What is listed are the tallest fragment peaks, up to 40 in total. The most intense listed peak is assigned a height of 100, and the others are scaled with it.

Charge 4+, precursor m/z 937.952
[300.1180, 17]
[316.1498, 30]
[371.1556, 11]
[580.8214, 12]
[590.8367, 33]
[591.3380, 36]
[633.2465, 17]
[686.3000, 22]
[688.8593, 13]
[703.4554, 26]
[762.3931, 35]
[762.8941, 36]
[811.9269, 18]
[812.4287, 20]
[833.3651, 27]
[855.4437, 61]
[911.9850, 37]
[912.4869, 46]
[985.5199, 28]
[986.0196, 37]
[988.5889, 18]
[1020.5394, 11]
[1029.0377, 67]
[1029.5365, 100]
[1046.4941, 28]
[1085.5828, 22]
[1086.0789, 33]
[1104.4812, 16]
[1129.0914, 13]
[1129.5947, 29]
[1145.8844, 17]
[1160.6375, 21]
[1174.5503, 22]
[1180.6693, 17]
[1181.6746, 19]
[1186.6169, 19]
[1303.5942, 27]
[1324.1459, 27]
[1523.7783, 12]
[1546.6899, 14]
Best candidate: SLDPSDAFNGVDC[Carbamidomethyl]NSLSFLSVFTDGDLGDSGKRKK (90%)
Mods: carbamidomethylation on C13; Explained intensity: 72%; Observed mass: 3747.779 Da; Order not shown by the fragments: S1-D3, P4-A7, N9-N14, T23-D24, G25-D26, L27-D29, S30-K35
Fragment matches: 1029.5365 (y19²⁺+i), 1029.0377 (y19²⁺), 855.4437 (y16²⁺), 912.4869 (y17²⁺+i), 986.0196 (y18²⁺+i), 911.9850 (y17²⁺), 762.8941 (y14²⁺+i), 762.3931 (y14²⁺), 1086.0789 (y20²⁺+i), 316.1498 (b3), 1129.5947 (y21²⁺+i), 985.5199 (y18²⁺), 833.3651 (b8), 703.4554 (y6), 686.3000 (b7), 1085.5828 (y20²⁺), 1160.6375 (y11), 812.4287 (y15²⁺+i), 811.9269 (y15²⁺), 988.5889 (y9), 300.1180 (internal-DPS), 688.8593 (y13²⁺), 1129.0914 (y21²⁺), 580.8214 (y11²⁺), 1523.7783 (y14), 371.1556 (internal-PSDA)

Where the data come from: The study's record names Homo sapiens and Mus musculus. Digestion of the proteins employed trypsin. Mass spectrometer: Q Exactive.